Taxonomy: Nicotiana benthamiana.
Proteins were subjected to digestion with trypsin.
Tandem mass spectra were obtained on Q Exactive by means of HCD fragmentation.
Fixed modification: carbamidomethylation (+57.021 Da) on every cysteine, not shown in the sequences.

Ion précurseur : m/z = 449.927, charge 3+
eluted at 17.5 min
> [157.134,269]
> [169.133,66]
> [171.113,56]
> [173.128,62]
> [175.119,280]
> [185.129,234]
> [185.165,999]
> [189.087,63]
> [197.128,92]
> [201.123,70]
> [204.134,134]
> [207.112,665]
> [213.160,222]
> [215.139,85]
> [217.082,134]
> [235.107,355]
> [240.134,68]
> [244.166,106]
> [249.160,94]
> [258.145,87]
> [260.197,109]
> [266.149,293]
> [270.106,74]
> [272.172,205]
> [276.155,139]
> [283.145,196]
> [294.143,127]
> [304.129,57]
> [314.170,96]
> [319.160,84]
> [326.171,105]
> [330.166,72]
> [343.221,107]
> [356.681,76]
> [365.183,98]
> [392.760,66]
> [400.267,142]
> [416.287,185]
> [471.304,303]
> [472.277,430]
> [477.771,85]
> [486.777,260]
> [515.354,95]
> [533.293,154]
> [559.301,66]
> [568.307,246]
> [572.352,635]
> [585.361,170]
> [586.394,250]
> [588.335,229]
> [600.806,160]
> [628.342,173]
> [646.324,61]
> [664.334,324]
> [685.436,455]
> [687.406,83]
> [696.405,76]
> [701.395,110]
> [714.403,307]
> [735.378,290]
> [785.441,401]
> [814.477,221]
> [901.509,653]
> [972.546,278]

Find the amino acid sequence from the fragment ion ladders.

The precursor sits at m/z 449.927 with charge 3+, so the neutral mass is 1346.759 Da.

The y series goes from the C-terminus, and its starting value is water plus a proton (19.018):
y1 175.119: +156.101 = R
y2 272.172: +97.053 = P
y3 400.267: +128.095 = K
y4 471.304: +71.037 = A
y5 572.352: +101.048 = T
y6 685.436: +113.084 = L/I
y7 814.477: +129.041 = possibly E
y8 901.509: +87.032 = S
y9 972.546: +71.037 = A
Delta (MH+ - last y): 375.22 = a stretch that the mass alone does not identify

Partial sequence: [375.22 Da]AS[129.041 Da]LTAKPR. I and L are not distinguished.

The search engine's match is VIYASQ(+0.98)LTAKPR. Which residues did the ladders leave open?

The gap of 375.22 is VIY, calculated 375.216.
The gap of 129.041 is Q(+0.98), calculated 129.043.
Peptide mass: 1346.756 Da (calculated).

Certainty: 99%
Ion assignments: y1 = 175.119 | y2 = 272.172 | y3 = 400.267 | y4 = 471.304 | y5 = 572.352 | y6 = 685.436 | y6(2+) = 343.221 | y7 = 814.477 | y8 = 901.509 | y9 = 972.546 | y9(2+) = 486.777 | y10(2+) = 568.307 | b2 = 213.160 | y9-H2O(2+) = 477.771 | y10-H2O(2+) = 559.301 | a2 = 185.165 | int. SQ(+0.98)-CO = 189.087 | int. LT-H2O = 197.128 | int. YA-CO = 207.112 | int. LT = 215.139 | int. SQ(+0.98) = 217.082 | int. YA = 235.107 | int. SQ(+0.98)L = 330.166